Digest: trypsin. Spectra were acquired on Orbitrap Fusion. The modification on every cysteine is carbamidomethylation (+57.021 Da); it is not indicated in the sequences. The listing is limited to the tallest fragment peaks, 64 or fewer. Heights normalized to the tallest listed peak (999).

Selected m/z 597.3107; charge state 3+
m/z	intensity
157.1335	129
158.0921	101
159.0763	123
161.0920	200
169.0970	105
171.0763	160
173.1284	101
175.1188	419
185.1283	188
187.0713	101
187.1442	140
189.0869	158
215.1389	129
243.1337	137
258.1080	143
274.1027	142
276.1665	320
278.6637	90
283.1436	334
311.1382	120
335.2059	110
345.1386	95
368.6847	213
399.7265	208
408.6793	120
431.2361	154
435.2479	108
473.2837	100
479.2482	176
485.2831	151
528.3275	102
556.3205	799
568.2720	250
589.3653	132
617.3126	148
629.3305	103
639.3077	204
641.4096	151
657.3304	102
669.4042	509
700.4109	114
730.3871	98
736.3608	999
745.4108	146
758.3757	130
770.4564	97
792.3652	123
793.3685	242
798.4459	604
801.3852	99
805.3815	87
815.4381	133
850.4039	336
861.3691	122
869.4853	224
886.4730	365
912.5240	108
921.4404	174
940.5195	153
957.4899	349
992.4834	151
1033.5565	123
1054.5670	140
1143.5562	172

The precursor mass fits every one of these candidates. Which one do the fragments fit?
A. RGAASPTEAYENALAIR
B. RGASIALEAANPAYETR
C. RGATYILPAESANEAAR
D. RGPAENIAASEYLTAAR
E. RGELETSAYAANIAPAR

B, i.e. RGASIALEAANPAYETR.

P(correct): 0.99
Assigned peaks: 157.1335 [internal-IA-CO], 158.0921 [y1-NH3], 159.0763 [internal-AS], 169.0970 [internal-PA], 175.1188 [y1], 185.1283 [internal-IA], 215.1389 [internal-LE-CO], 243.1337 [internal-LE], 276.1665 [y2], 278.6637 [b6^2], 335.2059 [b7^2], 368.6847 [y6^2], 399.7265 [b8^2], 435.2479 [b9^2], 485.2831 [b5], 528.3275 [a6], 556.3205 [b6], 568.2720 [y4], 639.3077 [y5], 641.4096 [a7], 669.4042 [b7], 736.3608 [y6], 770.4564 [a8], 798.4459 [b8], 850.4039 [y7], 869.4853 [b9], 912.5240 [a10], 921.4404 [y8], 940.5195 [b10], 992.4834 [y9], 1054.5670 [b11]
Apparently also in the isolation window: STSADALGEPDKWGQAR, 3+, precursor 596.95. Ions: 189.0869 [b2], 431.2361 [y4], 617.3126 [y5], 745.4108 [y6], 957.4899 [y8], 1143.5562 [y10]